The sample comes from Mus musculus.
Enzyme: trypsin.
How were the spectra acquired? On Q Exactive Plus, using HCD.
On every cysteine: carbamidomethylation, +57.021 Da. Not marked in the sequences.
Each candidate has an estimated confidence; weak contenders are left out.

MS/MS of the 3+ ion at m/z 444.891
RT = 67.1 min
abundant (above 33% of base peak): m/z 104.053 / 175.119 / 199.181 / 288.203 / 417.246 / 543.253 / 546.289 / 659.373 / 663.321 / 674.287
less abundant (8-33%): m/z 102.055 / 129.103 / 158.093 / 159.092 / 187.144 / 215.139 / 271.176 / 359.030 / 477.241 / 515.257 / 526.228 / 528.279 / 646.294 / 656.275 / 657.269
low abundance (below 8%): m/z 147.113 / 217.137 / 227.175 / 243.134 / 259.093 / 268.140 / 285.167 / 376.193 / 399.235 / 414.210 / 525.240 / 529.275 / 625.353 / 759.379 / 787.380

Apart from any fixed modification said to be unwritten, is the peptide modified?
Negative.

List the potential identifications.
QREEMLEEIR - 0.99

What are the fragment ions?
imm. E at 102.055, imm. M at 104.053, y1-17 at 158.093, y1 at 175.119, internal LE-28 at 215.139, internal LE at 243.134, internal EE at 259.093, b2-17 at 268.140, y2-17 at 271.176, b2 at 285.167, y2 at 288.203, y3-18 at 399.235, b3 at 414.210, y3 at 417.246, a4 at 515.257, b4-18 at 525.240, b4-17 at 526.228, y4-18 at 528.279, b4 at 543.253, y4 at 546.289, a5 at 646.294, b5-17 at 657.269, y5 at 659.373, b5 at 674.287, a6 at 759.379, b6 at 787.380

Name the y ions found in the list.
y1, y2, y3, y4 and y5.

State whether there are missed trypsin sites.
Cleavage was missed after R2, for a total of 1.

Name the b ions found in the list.
b2, b3, b4, b5 and b6.